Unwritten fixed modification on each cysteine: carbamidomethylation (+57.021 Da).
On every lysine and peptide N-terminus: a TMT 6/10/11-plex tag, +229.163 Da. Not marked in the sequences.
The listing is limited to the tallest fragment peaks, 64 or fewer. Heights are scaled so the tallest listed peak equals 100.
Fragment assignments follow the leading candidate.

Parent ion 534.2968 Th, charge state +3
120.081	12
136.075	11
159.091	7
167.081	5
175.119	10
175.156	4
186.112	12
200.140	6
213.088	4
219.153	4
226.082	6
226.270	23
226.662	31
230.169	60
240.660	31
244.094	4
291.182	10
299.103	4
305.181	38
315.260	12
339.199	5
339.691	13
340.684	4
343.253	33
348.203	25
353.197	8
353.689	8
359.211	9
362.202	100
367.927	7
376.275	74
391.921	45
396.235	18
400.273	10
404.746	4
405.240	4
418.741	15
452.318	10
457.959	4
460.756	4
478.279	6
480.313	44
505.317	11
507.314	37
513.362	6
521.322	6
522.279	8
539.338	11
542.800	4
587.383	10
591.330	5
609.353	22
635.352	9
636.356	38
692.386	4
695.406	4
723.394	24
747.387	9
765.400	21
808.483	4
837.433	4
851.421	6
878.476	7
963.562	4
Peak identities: 376.275 [y1 +K]; 507.314 [y2 +M]; 636.356 [y3 +E]; 765.400 [y4 +E]; 878.476 [y5 +L]; 343.253 [b1 +L]; 480.313 [b2 +H]; 240.660 [b2++]; 609.353 [b3 +E]; 305.181 [b3++]; 723.394 [b4 +N]; 362.202 [b4++]; 418.741 [b5++ +L]; 747.387 [y4-H2O]; 353.197 [b4-H2O++]; 353.689 [b4-NH3++]; 315.260 [a1]; 452.318 [a2]; 695.406 [a4]; 226.082 [internal EN-H2O]; 244.094 [internal EN]; 230.169 [intact tag]
Best hit: LHENLEEMK
Reliability: almost certain
Competing matches: none close
Modified residues: only the fixed ones | Theoretical neutral mass: 1599.8696 Da | Matched intensity: 60% | Bond coverage: 8 of 8 | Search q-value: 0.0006 | Protein match: Centromere-associated protein E (CENPE, Q02224) | Organism: Homo sapiens | Observed mass: 1599.869 Da | Order taken from the database: none

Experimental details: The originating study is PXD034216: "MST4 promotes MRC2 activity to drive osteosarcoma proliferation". The sample is from Homo sapiens. The digesting enzyme was trypsin. MS instrument: Orbitrap Fusion | fragmentation: HCD.